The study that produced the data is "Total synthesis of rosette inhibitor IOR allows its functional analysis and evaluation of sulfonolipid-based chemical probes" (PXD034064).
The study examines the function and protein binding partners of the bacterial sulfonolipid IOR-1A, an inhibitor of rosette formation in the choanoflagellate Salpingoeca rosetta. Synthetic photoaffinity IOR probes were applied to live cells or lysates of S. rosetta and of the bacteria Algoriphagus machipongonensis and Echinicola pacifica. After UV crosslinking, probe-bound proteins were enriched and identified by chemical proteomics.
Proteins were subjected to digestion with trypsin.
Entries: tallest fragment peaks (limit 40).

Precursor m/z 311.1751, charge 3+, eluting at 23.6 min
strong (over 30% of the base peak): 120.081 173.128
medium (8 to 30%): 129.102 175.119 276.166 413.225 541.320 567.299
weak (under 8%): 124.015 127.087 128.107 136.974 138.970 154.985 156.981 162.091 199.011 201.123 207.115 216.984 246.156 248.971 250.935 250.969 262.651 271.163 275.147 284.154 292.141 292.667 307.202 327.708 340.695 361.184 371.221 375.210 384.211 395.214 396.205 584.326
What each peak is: no ion series assigned
Candidate sequences: unassigned
Measured neutral mass: 930.503 Da